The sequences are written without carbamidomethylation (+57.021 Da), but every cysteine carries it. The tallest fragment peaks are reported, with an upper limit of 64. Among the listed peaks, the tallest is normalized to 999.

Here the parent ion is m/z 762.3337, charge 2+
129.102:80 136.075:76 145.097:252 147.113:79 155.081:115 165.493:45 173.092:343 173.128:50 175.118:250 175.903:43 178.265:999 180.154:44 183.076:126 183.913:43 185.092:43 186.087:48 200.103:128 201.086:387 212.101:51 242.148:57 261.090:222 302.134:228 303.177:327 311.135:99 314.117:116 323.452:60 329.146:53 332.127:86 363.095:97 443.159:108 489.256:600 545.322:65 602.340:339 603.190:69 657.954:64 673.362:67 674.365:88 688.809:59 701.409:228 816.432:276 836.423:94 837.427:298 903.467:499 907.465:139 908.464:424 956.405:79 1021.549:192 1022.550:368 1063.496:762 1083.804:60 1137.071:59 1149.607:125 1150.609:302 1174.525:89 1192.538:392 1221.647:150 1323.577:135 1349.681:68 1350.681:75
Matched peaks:
y8: 1063.496
y3: 489.256
y7: 903.467
y9: 1192.538
b2: 201.086
a2: 173.092
y4: 602.340
y2: 303.177
y6: 816.432
y1: 175.118
y5: 701.409
int. ME: 261.090
y10: 1323.577
b2-H2O: 183.076
b3-H2O: 314.117
b4-H2O: 443.159
int. CSD: 363.095
y9-H2O: 1174.525
b3: 332.127
b5-H2O: 603.190
y11-H2O++: 688.809
Rank 1: EAMECSDVIWQR - 99%
Mods: only the fixed ones
Formula: C63H98N18O22S2
Precursor error: -1.1 ppm
Bond coverage: 10 of 11
Stretches of unproven order: E1-A2
Probable co-eluting peptide: TAEAQLAYELQGAR, 2+, precursor 760.89. Ions: b3 302.134, y6 673.362, y7 836.423, y8 907.465

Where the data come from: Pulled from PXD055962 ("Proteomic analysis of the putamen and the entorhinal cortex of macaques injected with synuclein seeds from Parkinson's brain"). The sample: organism: Papio (baboon). The proteins had been digested by trypsin. The spectra come from Orbitrap Fusion Lumos, and fragmentation was by HCD.